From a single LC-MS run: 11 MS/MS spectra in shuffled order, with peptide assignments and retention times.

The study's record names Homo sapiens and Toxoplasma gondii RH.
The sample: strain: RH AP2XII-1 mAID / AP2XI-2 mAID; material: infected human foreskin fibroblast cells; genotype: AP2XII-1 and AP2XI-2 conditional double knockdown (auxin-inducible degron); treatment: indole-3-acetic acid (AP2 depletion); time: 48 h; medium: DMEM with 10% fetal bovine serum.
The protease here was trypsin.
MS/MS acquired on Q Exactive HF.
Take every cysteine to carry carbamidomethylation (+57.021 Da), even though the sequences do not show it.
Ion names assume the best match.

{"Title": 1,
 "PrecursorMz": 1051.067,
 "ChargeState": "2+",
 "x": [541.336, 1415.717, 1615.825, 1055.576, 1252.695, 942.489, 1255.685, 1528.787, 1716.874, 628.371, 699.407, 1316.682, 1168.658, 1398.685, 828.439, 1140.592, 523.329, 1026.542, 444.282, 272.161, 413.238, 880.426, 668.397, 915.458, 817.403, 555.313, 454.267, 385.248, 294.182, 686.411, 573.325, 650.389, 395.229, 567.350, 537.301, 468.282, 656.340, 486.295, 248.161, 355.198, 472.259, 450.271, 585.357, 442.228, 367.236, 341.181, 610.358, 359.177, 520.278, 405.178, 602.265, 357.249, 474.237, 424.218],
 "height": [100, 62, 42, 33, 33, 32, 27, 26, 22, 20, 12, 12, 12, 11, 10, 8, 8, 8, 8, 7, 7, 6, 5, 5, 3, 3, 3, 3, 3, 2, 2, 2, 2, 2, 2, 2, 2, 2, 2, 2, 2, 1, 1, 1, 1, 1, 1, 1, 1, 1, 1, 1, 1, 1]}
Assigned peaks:
- y2, 248.161
- y4, 444.282
- y5, 541.336
- y6, 628.371
- y7, 699.407
- y8, 828.439
- y9, 942.489
- y10, 1055.576
- y11, 1168.658
- y12, 1255.685
- y13, 1415.717
- y14, 1528.787
- y15, 1615.825
- y16, 1716.874
- b3, 272.161
- b4, 385.248
- b5, 486.295
- b6, 573.325
- b7, 686.411
- y5-H2O, 523.329
- y6-H2O, 610.358
- y13-NH3, 1398.685
- b4-H2O, 367.236
- b5-H2O, 468.282
- b6-H2O, 555.313
- b7-H2O, 668.397
- b9-H2O, 915.458
- a4, 357.249
- PPV internal, 294.182
- PPVT internal, 395.229
- LCSL internal, 474.237
ID: TGILTSLCSLLNEASPPVTK (99%)
RT: 317.8 min

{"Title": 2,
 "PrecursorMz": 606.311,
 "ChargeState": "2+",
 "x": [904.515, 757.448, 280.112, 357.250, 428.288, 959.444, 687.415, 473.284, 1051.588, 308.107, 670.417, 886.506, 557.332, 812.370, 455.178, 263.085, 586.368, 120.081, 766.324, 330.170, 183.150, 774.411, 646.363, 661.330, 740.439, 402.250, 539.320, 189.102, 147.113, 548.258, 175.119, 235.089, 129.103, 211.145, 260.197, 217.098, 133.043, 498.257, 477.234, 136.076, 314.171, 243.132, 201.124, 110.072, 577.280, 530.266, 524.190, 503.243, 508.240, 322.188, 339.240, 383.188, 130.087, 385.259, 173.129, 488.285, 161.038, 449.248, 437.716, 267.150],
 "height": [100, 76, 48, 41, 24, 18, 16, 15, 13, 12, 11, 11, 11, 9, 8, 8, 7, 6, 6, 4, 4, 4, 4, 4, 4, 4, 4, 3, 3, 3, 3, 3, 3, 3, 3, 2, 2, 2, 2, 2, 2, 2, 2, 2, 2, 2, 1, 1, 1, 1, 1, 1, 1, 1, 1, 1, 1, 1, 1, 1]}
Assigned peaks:
- y1, 147.113
- y2, 260.197
- y3, 357.250
- y4, 428.288
- y5, 557.332
- y6, 670.417
- y7, 757.448
- y8, 904.515
- y9, 1051.588
- b2, 308.107
- b3, 455.178
- y1-H2O, 129.103
- y1-NH3, 130.087
- y3-H2O, 339.240
- y5-H2O, 539.320
- y8-H2O, 886.506
- b6-H2O, 766.324
- a1, 133.043
- a2, 280.112
- SL-CO internal, 173.129
- PI-CO internal, 183.150
- SL internal, 201.124
- PI internal, 211.145
- LE internal, 243.132
- LEA internal, 314.171
- FSLE internal, 477.234
- imm F, 120.081
ID: CFFSLEAPIK (99%)
Likely also present: GVLM[Oxidation]SHGNFVATIAGAVR [z=3] - y1 175.119, y4 402.250, y5 473.284, y6 586.368, y7 687.415, b8 812.370, b9 959.444
RT: 174.4 min

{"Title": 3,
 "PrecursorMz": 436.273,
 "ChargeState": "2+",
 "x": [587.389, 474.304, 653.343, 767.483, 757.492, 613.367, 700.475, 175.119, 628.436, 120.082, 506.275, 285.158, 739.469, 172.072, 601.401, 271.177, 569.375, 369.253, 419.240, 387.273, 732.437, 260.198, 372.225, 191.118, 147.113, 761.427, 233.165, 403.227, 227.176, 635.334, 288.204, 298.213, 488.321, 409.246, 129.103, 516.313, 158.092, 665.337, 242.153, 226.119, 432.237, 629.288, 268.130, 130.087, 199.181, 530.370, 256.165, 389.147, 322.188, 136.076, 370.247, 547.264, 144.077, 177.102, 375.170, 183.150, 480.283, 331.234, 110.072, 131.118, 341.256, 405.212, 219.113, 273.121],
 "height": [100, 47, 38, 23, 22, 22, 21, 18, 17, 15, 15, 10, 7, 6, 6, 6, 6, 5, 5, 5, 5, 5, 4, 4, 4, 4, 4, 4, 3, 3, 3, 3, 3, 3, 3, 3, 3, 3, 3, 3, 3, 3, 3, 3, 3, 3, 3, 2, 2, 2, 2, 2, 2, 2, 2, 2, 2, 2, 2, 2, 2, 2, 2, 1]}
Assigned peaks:
- y1, 175.119
- y2, 288.204
- y3, 387.273
- y4, 474.304
- y5, 587.389
- y6, 700.475
- y7, 757.492
- b2, 172.072
- b3, 285.158
- y1-NH3, 158.092
- y2-NH3, 271.177
- y3-NH3, 370.247
- y5-H2O, 569.375
- b3-NH3, 268.130
- a2, 144.077
- LL-CO internal, 199.181
- LL internal, 227.176
ID: NGLLSVLR (99%)
RT: 132.0 min

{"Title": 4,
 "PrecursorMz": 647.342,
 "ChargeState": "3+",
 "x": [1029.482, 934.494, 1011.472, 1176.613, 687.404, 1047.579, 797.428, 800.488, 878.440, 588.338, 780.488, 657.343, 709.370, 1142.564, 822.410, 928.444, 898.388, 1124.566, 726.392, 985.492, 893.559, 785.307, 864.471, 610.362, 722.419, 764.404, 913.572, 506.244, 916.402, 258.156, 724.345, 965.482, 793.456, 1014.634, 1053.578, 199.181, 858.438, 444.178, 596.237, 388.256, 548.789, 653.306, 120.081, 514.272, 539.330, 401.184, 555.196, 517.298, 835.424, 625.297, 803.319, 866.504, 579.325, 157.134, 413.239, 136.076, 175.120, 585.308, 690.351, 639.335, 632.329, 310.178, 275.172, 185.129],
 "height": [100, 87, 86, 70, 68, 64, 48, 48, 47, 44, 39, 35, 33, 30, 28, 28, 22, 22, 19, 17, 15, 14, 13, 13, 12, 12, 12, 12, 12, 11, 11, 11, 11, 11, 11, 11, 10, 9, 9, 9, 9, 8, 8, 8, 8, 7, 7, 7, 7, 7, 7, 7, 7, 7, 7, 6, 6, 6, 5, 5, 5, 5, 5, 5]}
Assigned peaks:
- y1, 175.120
- y4, 579.325
- y5, 726.392
- y6, 797.428
- y7, 934.494
- y8, 1047.579
- y9, 1176.613
- y10^2+, 657.343
- y14^2+, 878.440
- b2, 185.129
- b4, 413.239
- b7, 764.404
- y5-NH3, 709.370
- a2, 157.134
- imm F, 120.081
- imm Y, 136.076
ID: ALLDDVHELHAFLYQR (99%)
RT: 229.5 min

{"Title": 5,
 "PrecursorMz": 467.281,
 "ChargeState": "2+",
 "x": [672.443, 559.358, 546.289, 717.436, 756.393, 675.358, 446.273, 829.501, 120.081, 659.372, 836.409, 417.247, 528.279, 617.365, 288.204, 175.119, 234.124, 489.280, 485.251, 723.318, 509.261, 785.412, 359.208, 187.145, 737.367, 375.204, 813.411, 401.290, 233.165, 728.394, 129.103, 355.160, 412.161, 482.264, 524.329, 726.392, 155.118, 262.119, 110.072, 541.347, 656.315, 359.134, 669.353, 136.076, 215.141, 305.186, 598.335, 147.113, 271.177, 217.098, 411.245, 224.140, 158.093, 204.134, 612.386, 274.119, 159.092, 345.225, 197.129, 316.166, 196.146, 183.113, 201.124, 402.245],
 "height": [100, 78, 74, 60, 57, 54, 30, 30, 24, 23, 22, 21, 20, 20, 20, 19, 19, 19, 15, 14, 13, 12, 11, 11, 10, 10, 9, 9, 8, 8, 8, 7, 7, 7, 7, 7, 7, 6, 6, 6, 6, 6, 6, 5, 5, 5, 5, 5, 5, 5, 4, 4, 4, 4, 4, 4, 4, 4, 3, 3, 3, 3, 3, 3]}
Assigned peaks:
- y1, 175.119
- y3, 345.225
- y4, 446.273
- y5, 559.358
- y6, 672.443
- b2, 262.119
- b3, 375.204
- y1-NH3, 158.093
- y5-H2O, 541.347
- y5-H2O^2+, 271.177
- a2, 234.124
- imm F, 120.081
ID: NFLLTVAR (98%)
RT: 115.8 min

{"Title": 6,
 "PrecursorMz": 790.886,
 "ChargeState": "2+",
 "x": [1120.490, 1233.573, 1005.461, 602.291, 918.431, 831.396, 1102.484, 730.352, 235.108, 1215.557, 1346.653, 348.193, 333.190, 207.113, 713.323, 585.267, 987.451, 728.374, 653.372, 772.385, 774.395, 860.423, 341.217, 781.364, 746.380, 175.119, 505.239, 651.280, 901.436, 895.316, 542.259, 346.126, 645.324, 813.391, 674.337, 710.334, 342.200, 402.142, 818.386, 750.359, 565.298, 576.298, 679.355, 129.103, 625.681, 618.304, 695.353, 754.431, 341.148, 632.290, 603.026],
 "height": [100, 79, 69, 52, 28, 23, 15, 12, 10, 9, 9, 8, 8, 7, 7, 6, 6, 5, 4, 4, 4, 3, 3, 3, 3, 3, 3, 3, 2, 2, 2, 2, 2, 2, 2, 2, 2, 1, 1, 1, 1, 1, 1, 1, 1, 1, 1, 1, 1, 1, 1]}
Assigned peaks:
- y1, 175.119
- y3, 333.190
- y5, 505.239
- y6, 602.291
- y7, 730.352
- y8, 831.396
- y9, 918.431
- y10, 1005.461
- y11, 1120.490
- y12, 1233.573
- y13, 1346.653
- b2, 235.108
- b3, 348.193
- b5, 576.298
- y6-NH3, 585.267
- y7-NH3, 713.323
- y8-H2O, 813.391
- y10-H2O, 987.451
- y11-H2O, 1102.484
- y12-H2O, 1215.557
- b6-H2O, 645.324
- a2, 207.113
- PGDA internal, 341.148
ID: SFILDSSTQPGDASR (99%)
RT: 72.9 min

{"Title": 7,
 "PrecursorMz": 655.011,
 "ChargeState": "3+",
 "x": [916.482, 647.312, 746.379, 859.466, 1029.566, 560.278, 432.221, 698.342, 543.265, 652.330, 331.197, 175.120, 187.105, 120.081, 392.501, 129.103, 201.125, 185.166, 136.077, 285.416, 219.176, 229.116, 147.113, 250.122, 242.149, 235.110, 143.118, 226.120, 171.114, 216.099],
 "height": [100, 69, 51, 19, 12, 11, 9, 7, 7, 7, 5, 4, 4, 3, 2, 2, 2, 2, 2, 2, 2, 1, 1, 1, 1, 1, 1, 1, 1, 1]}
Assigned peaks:
- y1, 175.120
- y4, 432.221
- y5, 560.278
- y6, 647.312
- y7, 746.379
- y8, 859.466
- y9, 916.482
- y10, 1029.566
- b2, 235.110
- IG-CO internal, 143.118
- IG internal, 171.114
- SL internal, 201.125
- SQ internal, 216.099
- DL internal, 229.116
- AIG internal, 242.149
- imm F, 120.081
ID: FSLADLSEAIGLVSQAADR (99%)
RT: 364.8 min

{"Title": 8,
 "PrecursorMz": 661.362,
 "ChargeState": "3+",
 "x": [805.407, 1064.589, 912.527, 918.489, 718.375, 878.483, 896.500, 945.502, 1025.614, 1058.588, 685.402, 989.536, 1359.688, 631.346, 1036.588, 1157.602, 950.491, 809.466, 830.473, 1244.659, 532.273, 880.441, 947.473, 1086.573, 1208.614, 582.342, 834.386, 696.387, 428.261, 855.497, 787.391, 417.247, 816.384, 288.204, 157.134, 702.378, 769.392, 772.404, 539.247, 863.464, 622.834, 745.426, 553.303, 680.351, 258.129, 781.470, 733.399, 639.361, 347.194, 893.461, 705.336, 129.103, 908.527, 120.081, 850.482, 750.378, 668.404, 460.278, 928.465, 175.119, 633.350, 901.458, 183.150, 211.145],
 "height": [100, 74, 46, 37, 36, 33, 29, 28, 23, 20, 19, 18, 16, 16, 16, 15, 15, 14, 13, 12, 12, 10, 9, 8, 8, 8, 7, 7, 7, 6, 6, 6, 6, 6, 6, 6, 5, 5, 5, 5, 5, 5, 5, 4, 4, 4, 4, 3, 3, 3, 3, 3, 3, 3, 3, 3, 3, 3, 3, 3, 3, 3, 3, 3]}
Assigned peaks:
- y1, 175.119
- y2, 288.204
- y3, 417.247
- y4, 532.273
- y5, 631.346
- y6, 718.375
- y7, 805.407
- y8, 918.489
- y9, 989.536
- y10, 1086.573
- y15^2+, 769.392
- b5, 582.342
- b6, 639.361
- b7, 696.387
- b8, 809.466
- b9, 896.500
- b11, 1064.589
- y4-NH3^2+, 258.129
- y7-H2O, 787.391
- y8-NH3, 901.458
- b9-H2O, 878.483
- a8, 781.470
- imm F, 120.081
ID: LFALHGGLSPAISSVDEIR (99%)
Likely also present: LPLQDVYKIGGIGTVPVGR [z=3] - b2 211.145, y4 428.261, y7 685.402, y10 912.527, y11 1025.614
RT: 188.7 min

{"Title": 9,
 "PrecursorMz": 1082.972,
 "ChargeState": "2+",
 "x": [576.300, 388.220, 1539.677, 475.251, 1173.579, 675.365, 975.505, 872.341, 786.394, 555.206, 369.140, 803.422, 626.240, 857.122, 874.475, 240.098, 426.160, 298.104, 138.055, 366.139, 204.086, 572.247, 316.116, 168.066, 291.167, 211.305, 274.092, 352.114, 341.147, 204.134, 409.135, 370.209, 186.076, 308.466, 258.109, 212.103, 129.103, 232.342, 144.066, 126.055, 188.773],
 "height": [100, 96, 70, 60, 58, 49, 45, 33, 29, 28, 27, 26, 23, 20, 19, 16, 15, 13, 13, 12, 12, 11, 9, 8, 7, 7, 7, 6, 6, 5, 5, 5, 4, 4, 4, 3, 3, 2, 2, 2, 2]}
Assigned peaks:
- y2, 204.134
- y3, 291.167
- y4, 388.220
- y5, 475.251
- y6, 576.300
- y7, 675.365
- y8, 803.422
- y9, 874.475
- y10, 975.505
- y15, 1539.677
- b2, 240.098
- b3, 369.140
- b4, 426.160
- b5, 555.206
- b6, 626.240
- y1-H2O, 129.103
- y4-H2O, 370.209
- y8-NH3, 786.394
- y12-CH4SO, 1173.579
- b3-NH3, 352.114
- b4-NH3, 409.135
- a2, 212.103
- a3, 341.147
- QE internal, 258.109
- EGE-H2O internal, 298.104
- EGE internal, 316.116
ID: [Gln->pyro-Glu]-QQEGEASSQDM[Oxidation]TAQVTSPSGK (99%)
RT: 46.1 min

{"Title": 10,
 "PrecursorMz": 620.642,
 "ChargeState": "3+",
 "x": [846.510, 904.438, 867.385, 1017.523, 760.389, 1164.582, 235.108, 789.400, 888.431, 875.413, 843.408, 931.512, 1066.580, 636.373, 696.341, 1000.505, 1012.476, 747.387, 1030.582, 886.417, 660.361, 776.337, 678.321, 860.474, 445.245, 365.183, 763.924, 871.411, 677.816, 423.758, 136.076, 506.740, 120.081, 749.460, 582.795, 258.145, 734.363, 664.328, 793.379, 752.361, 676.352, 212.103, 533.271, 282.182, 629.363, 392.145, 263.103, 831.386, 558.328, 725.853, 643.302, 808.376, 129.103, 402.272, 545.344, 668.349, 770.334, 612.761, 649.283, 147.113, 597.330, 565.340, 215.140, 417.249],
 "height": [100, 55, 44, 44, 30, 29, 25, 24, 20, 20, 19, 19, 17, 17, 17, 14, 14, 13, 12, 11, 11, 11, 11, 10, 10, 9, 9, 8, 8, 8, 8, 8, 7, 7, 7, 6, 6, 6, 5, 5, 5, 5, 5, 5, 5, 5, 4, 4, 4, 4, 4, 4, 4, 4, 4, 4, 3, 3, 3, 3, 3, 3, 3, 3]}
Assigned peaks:
- y1, 147.113
- y4, 545.344
- y5, 660.361
- y6, 789.400
- y7, 904.438
- y8, 1017.523
- y9, 1164.582
- y9^2+, 582.795
- y10^2+, 664.328
- b2, 258.145
- b4, 533.271
- b5, 696.341
- b6, 843.408
- y1-H2O, 129.103
- y7-H2O, 886.417
- y8-NH3, 1000.505
- y12-NH3^2+, 793.379
- b5-H2O, 678.321
- b10-H2O^2+, 649.283
- imm F, 120.081
- imm Y, 136.076
ID: KEQFYFLDEDRLEK (90%)
Likely also present: ATGYPLAYIAAK [z=2] - y4 402.272, y6 636.373, y7 749.460, y8 846.510
RT: 119.0 min

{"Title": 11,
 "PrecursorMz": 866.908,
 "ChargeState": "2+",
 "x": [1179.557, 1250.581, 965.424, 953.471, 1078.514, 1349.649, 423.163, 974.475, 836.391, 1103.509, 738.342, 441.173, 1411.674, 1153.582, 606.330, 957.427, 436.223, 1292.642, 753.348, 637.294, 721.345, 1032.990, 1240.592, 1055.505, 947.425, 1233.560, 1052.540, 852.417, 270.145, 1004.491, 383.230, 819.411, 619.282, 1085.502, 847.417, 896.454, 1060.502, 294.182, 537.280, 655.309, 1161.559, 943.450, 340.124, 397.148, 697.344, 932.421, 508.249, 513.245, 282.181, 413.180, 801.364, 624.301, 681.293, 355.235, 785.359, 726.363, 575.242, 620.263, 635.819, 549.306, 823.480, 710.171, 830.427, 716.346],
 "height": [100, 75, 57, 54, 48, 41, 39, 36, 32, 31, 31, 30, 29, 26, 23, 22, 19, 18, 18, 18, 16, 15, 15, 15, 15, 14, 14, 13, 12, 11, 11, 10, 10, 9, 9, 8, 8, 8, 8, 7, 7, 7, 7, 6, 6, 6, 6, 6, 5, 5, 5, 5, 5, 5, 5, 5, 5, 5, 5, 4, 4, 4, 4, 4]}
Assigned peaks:
- y4, 436.223
- y5, 549.306
- y6, 606.330
- y7, 721.345
- y8, 836.391
- y9, 965.424
- y10, 1078.514
- y11, 1179.557
- y12, 1292.642
- y13^2+, 697.344
- b3, 340.124
- b4, 441.173
- b6, 655.309
- y9-H2O, 947.425
- y10-H2O, 1060.502
- y11-H2O, 1161.559
- b4-H2O, 423.163
- b6-H2O, 637.294
- a4, 413.180
ID: [Gln->pyro-Glu]-QNNTLTIEDDGIGMTK (99%)
RT: 114.3 min